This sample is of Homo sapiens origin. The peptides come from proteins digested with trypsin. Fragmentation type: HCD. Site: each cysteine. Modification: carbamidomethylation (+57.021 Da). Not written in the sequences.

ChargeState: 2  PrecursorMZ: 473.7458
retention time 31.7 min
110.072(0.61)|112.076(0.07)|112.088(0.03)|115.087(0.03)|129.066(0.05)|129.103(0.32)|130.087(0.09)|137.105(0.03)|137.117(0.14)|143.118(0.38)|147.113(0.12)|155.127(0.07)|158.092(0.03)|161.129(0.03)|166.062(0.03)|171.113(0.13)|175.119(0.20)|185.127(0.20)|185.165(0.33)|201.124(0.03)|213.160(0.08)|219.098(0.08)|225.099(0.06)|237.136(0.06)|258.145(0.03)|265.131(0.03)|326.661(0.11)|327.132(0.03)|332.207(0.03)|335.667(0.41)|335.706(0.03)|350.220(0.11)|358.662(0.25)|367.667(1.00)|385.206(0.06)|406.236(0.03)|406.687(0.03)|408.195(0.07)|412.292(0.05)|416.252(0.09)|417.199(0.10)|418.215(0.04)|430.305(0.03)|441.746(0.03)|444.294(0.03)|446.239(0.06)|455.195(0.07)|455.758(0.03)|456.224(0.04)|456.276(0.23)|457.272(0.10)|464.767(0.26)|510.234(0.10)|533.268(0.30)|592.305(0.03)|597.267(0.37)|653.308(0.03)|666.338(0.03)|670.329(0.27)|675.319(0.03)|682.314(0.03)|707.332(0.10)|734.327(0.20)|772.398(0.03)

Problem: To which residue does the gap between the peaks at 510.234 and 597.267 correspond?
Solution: The residue matching the gap of 87.033 is serine (S), residue mass 87.032.

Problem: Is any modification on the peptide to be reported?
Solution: Yes - oxidation on M6.

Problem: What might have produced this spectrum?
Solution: IVHSSM[+15.9949]TR
Confidence: probable, 90%
Next best: nothing close

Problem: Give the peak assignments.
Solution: 110.072 imm(H), 112.088 imm(R-NH3), 158.092 y1-NH3, 175.119 y1, 185.165 a2, 213.160 b2, 225.099 int(HS), 237.136 int(VH), 332.207 b3-H2O, 335.667 y6-CH4SO++, 350.220 b3, 358.662 y6-H2O++, 367.667 y6++, 408.195 y7-H2O++, 417.199 y7++, 441.746 precursor-CH4SO++, 446.239 y4-CH4SO, 510.234 y4, 533.268 y5-CH4SO, 597.267 y5, 653.308 b6-H2O, 670.329 y6-CH4SO, 734.327 y6

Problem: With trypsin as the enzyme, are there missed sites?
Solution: No missed sites.

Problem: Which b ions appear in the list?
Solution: b2 and b3.

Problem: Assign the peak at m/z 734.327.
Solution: m/z 734.327 is labelled y6, which refers to the last 6 residues (HSSMTR), charge 1+.

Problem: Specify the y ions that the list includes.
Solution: y1, y4, y5, y6 and y7.